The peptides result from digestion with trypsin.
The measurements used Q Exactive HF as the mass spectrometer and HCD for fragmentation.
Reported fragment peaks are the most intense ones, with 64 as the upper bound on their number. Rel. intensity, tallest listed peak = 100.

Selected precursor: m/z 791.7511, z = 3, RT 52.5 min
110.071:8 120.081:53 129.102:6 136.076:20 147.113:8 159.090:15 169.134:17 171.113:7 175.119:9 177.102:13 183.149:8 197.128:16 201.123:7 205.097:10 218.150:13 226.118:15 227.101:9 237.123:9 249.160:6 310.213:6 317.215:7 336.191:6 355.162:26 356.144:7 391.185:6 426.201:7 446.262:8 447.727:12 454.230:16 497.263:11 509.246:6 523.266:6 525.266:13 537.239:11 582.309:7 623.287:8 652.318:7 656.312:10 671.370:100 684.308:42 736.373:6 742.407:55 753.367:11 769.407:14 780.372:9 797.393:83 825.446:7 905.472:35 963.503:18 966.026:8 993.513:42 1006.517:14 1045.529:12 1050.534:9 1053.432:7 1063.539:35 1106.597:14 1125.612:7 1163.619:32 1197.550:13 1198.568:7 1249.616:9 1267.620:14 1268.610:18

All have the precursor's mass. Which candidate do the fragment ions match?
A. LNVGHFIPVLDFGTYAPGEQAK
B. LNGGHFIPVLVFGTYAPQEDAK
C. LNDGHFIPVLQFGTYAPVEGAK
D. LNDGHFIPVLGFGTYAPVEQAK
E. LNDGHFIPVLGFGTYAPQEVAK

The answer is E. Matched ions (b and y): 2 for A, 3 for B, 12 for C, 18 for D and 20 for E.

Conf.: 0.99
Explained peaks:
- 147.113: y1
- 218.150: y2
- 317.215: y3
- 446.262: y4
- 671.370: y6
- 336.191: y6²⁺
- 742.407: y7
- 905.472: y8
- 1006.517: y9
- 1063.539: y10
- 1267.620: y12
- 537.239: b5
- 684.308: b6
- 797.393: b7
- 447.727: b8²⁺
- 993.513: b9
- 497.263: b9²⁺
- 1106.597: b10
- 1163.619: b11
- 582.309: b11²⁺
- 129.102: y1-H2O
- 201.123: y2-NH3
- 1045.529: y10-H2O
- 523.266: y10-H2O²⁺
- 1249.616: y12-H2O
- 780.372: b7-NH3
- 509.246: a5
- 656.312: a6
- 169.134: internal PV-CO
- 171.113: internal LG
- 177.102: internal GF-CO
- 197.128: internal PV
- 205.097: internal GF
- 226.118: internal PQ
- 310.213: internal IPV
- 355.162: internal PQE
- 426.201: internal APQE
- 454.230: internal PQEV
- 525.266: internal PQEVA
- 110.071: H immonium
- 120.081: F immonium
- 136.076: Y immonium